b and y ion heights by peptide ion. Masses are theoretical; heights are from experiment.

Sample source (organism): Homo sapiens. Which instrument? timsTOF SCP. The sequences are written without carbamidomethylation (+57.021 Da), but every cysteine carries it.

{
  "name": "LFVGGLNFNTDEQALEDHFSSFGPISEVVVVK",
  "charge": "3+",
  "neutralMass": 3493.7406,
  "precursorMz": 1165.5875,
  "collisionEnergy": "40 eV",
  "peaks": [[345.25,97,"y3"],[360.23,93,"b3"],[474.27,57,"b5"],[587.35,100,"y11^2"],[587.36,58,"b6"],[701.40,77,"b7"],[848.47,50,"b8"],[962.51,75,"b9"]]
}

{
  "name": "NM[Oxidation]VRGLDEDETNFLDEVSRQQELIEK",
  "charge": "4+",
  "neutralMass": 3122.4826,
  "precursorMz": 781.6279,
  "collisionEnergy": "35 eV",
  "peaks": [[565.81,90,"y9^2"],[588.25,100,"b10^2"],[687.36,47,"b6"],[793.92,49,"y13^2"],[867.46,63,"y14^2"],[924.48,62,"y15^2"],[931.43,83,"b8"],[1097.04,89,"y18^2"]]
}

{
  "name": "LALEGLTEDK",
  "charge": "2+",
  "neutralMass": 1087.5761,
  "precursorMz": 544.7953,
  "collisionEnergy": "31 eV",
  "peaks": [[391.18,32,"y3"],[427.26,40,"b4"],[484.28,47,"b5"],[492.23,51,"y4"],[605.31,22,"y5"],[662.34,100,"y6"],[791.38,48,"y7"],[904.46,54,"y8"],[942.48,33,"b9"],[975.50,13,"y9"]]
}

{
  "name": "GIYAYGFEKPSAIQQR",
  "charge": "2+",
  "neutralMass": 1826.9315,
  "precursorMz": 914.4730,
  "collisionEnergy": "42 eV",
  "peaks": [[334.18,100,"b3"],[405.21,96,"b4"],[431.24,68,"y3"],[568.28,39,"b5"],[625.30,75,"b6"],[772.37,10,"b7"],[799.44,85,"y7"],[901.41,48,"b8"],[927.54,43,"y8"],[1260.67,39,"y11"]]
}

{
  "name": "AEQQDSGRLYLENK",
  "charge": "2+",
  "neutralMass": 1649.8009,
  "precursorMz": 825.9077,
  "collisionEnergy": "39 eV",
  "peaks": [[457.20,75,"b4"],[503.28,64,"y4"],[666.35,50,"y5"],[779.43,50,"y6"],[872.39,27,"b8"],[1148.53,100,"b10"],[1322.67,30,"y11"]]
}

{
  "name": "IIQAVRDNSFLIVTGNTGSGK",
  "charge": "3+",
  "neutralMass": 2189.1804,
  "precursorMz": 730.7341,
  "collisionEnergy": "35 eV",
  "peaks": [[410.71,100,"y9^2"],[449.24,57,"y5"],[499.27,86,"b9^2"],[572.81,65,"b10^2"],[620.30,68,"y7"],[685.89,74,"b12^2"],[721.35,48,"y8"],[820.42,59,"y9"],[918.48,86,"y18^2"],[933.50,32,"y10"],[997.54,84,"b9"]]
}

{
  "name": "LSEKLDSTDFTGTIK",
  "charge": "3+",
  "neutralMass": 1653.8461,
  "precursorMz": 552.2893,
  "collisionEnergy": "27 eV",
  "peaks": [[330.17,34,"b3"],[333.69,42,"y6^2"],[343.69,68,"b6^2"],[387.21,64,"b7^2"],[418.27,74,"y4"],[437.73,47,"b8^2"],[441.73,57,"y8^2"],[458.26,63,"b4"],[485.25,46,"y9^2"],[495.24,55,"b9^2"],[519.31,89,"y5"],[571.34,45,"b5"],[619.30,44,"b11^2"],[663.35,98,"y12^2"],[666.38,47,"y6"],[686.37,40,"b6"],[727.87,56,"y13^2"],[771.39,89,"y14^2"],[773.40,26,"b7"],[781.41,100,"y7"],[874.45,5,"b8"],[882.46,16,"y8"],[969.49,46,"y9"],[989.48,33,"b9"],[1084.52,70,"y10"]]
}

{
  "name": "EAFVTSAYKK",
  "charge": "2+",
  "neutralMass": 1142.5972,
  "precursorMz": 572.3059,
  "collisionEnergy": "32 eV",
  "peaks": [[275.21,26,"y2"],[348.16,65,"b3"],[438.27,27,"y3"],[509.31,30,"y4"],[548.27,28,"b5"],[596.34,25,"y5"],[697.39,100,"y6"],[796.46,23,"y7"],[943.52,28,"y8"],[997.50,21,"b9"],[1014.56,13,"y9"]]
}

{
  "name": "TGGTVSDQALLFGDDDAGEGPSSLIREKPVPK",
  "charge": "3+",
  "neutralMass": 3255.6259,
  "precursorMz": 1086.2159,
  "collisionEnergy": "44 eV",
  "peaks": [[244.17,85,"y2"],[317.15,51,"b4"],[416.21,100,"b5"],[618.27,75,"b7"],[746.33,19,"b8"],[817.37,43,"b9"],[832.97,69,"y16^2"],[930.45,74,"b10"],[948.00,80,"y18^2"],[1005.51,58,"y19^2"],[1034.02,89,"y20^2"],[1107.56,85,"y21^2"],[1220.64,49,"y23^2"]]
}

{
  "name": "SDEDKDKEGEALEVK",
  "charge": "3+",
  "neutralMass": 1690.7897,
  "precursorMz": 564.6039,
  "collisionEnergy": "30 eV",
  "peaks": [[203.07,19,"b2"],[246.18,45,"y2"],[332.11,37,"b3"],[373.21,49,"y7^2"],[375.22,100,"y3"],[447.14,39,"b4"],[474.20,37,"b8^2"],[488.31,23,"y4"],[501.78,91,"y9^2"],[502.71,45,"b9^2"],[559.29,42,"y10^2"],[559.34,48,"y5"],[567.23,40,"b10^2"],[575.23,44,"b5"],[602.75,40,"b11^2"],[623.34,36,"y11^2"],[659.29,42,"b12^2"],[680.85,78,"y12^2"],[688.39,16,"y6"],[690.26,72,"b6"],[723.82,73,"b13^2"],[745.37,68,"y13^2"],[745.41,47,"y7"],[773.35,62,"b14^2"],[802.89,32,"y14^2"],[818.35,35,"b7"],[874.45,26,"y8"],[947.40,31,"b8"],[1002.55,20,"y9"],[1004.42,25,"b9"],[1117.57,10,"y10"],[1133.46,40,"b10"],[1204.50,21,"b11"],[1446.62,21,"b13"]]
}

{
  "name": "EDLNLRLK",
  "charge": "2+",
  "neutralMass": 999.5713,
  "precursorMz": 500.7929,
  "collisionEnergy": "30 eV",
  "peaks": [[358.16,58,"b3"],[416.30,62,"y3"],[529.38,100,"y4"],[585.29,69,"b5"],[643.42,78,"y5"],[741.39,92,"b6"],[756.51,71,"y6"],[854.47,48,"b7"],[871.54,81,"y7"]]
}

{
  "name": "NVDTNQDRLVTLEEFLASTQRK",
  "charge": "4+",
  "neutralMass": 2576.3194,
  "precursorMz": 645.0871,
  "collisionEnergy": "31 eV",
  "peaks": [[266.66,69,"y4^2"],[303.21,64,"y2"],[310.18,82,"y5^2"],[329.15,69,"b3"],[402.24,85,"y7^2"],[472.22,46,"b8^2"],[475.77,100,"y8^2"],[532.32,74,"y4"],[540.30,89,"y9^2"],[604.82,66,"y10^2"],[619.35,26,"y5"],[628.82,6,"b11^2"],[661.36,63,"y11^2"],[690.39,85,"y6"],[711.88,70,"y12^2"],[761.42,77,"y13^2"],[787.32,6,"b7"],[803.47,39,"y7"],[814.40,58,"b14^2"],[944.48,63,"b16^2"],[950.54,69,"y8"],[953.52,39,"y16^2"],[1079.58,28,"y9"],[1155.58,29,"b10"],[1208.63,41,"y10"],[1256.62,61,"b11"]]
}

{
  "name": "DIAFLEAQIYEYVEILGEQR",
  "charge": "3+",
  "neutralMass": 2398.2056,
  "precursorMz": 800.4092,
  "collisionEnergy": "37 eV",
  "peaks": [[229.12,73,"b2"],[300.16,76,"b3"],[422.73,7,"y7^2"],[447.22,7,"b4"],[489.24,50,"y4"],[560.31,55,"b5"],[602.33,100,"y5"],[689.35,57,"b6"],[715.41,54,"y6"],[844.45,59,"y7"],[1235.63,69,"y10"]]
}

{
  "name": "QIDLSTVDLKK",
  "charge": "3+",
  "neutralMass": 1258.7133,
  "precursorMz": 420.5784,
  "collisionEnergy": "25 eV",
  "peaks": [[275.21,63,"y2"],[357.18,53,"b3"],[388.29,42,"y3"],[395.74,100,"y7^2"],[452.28,60,"y8^2"],[470.26,57,"b4"],[503.32,88,"y4"],[509.79,73,"y9^2"],[602.39,67,"y5"],[703.43,46,"y6"],[790.47,81,"y7"],[903.55,32,"y8"]]
}